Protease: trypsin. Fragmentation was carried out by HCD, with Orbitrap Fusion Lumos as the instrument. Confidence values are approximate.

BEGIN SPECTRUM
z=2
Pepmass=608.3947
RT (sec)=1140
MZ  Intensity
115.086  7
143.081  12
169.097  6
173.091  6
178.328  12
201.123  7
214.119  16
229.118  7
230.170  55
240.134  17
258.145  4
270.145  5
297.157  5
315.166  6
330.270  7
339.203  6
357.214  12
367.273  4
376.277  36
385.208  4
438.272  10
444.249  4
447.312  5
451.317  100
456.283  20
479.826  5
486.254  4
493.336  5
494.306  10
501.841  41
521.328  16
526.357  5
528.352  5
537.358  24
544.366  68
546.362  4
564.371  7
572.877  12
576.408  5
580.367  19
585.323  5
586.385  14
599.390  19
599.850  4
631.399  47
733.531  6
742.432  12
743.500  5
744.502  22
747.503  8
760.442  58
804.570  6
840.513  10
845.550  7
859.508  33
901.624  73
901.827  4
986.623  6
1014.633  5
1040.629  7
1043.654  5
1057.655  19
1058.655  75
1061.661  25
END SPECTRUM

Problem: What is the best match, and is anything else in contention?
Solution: AAATPAK[+229.1629]K[+229.1629] (99%)

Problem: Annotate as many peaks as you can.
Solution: a2 115.086, b2 143.081, b3 214.119, cleaved tag 230.170, internal-ATP 270.145, b4-H2O 297.157, b4 315.166, y1 376.277, y4^2 451.317, y5^2 501.841, internal-PAK[+229.1629] 526.357, y6-H2O^2 528.352, y6^2 537.358, y7^2 572.877, prec-H2O^2 599.390, y2 733.531, y3 804.570, b7 840.513, y4 901.624

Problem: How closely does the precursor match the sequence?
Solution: m/z (calc) = 608.3949; error = -0.3 ppm.

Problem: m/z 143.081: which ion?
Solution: At m/z 143.081: b2, corresponding to the first 2 residues (AA), charge 1+.

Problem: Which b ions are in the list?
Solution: b2, b3, b4 and b7.